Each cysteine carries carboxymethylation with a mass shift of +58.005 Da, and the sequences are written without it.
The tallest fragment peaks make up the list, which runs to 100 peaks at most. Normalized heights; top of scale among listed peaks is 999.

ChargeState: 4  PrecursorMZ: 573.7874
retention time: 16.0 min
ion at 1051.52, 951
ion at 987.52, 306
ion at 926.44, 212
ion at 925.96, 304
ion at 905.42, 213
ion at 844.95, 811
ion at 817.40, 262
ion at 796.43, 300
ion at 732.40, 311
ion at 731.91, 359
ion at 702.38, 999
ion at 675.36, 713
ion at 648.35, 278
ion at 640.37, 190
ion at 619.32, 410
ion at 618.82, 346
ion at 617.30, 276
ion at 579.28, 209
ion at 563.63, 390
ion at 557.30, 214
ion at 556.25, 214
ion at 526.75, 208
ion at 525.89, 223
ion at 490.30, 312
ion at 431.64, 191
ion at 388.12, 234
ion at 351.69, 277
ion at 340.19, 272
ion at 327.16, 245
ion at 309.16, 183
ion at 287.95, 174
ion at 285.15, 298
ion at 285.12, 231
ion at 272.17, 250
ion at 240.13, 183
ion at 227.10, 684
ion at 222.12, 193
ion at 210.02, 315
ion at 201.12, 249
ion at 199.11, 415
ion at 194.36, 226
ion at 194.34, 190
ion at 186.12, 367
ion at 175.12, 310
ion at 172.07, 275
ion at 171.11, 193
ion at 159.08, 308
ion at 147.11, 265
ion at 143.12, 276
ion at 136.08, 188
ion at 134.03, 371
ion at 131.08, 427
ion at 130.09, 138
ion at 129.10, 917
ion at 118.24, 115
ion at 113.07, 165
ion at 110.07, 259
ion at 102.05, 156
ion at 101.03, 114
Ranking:
* ASNGLCPEILGKPHDPDSQKK: very high, 99%
Formula: C97H158N28O34S
Mass error: -0.5 ppm
Explained intensity: 52%
Bond coverage: 12 of 20
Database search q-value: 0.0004
Source protein: Protein Flattop (CFAP126, Q5VTH2)
Residues: 105-125
Neutral mass: 2291.120 Da
Order not shown by the fragments: A1-S2, N3-L5, G11-K12, P13-H14, P16-D17, S18-K20
Fragment matches: imm E = 102.05; imm H = 110.07; y1-H2O+ = 129.10; y1-NH3+ = 130.09; a2+ = 131.08; y1+ = 147.11; b2+ = 159.08; NGL internal = 285.15; PEI internal = 340.19; y6++ = 351.69; CPE internal = 388.12; y4+ = 490.30; y15+++ = 563.63; y16+++ = 617.30; y11++ = 618.82; y11++ M+1 = 619.32; y12++ = 675.36; y6+ = 702.38; y13++ = 731.91; y14++ = 796.43; y7+ = 817.40; y15++ = 844.95; y9+ = 1051.52

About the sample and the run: The sample analysed here came from Homo sapiens. Sample details: material: sperm; extract: acid-extracted protamines, gel bands of protamine 1 and 2. Protease for the digest: trypsin. Which instrument? Orbitrap Fusion Lumos.